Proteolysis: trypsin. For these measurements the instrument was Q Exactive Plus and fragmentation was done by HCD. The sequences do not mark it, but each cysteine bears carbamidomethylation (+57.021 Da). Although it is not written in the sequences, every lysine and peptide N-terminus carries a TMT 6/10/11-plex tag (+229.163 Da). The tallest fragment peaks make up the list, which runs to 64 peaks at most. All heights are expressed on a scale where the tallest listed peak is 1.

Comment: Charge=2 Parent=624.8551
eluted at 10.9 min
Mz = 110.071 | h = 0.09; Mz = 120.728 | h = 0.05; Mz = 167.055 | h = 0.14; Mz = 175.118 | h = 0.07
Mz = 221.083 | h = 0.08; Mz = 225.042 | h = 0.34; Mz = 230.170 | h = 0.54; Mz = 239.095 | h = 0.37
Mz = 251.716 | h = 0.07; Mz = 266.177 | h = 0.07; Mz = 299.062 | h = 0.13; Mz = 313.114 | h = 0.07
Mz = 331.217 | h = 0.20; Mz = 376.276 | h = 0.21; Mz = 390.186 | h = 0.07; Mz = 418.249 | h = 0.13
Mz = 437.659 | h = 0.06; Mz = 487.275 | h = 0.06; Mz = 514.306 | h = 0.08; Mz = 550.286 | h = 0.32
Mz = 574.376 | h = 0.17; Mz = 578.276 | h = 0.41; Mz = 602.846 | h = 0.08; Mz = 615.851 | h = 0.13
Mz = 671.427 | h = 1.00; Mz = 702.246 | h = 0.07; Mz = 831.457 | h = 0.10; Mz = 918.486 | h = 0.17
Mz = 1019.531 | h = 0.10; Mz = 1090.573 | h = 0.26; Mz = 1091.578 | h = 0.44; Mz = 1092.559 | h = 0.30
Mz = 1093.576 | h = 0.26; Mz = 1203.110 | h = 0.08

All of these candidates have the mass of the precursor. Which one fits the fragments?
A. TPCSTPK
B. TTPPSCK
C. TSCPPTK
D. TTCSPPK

Answer: C
The b and y ions that match come to 4 for A, 3 for B, 8 for C and 3 for D.

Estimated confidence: 0.95
Annotated peaks:
  376.276 y1
  574.376 y3
  671.427 y4
  831.457 y5
  918.486 y6
  331.217 b1
  418.249 b2
  578.276 b3
  550.286 a3
  615.851 precursor-H2O^2
  230.170 cleaved tag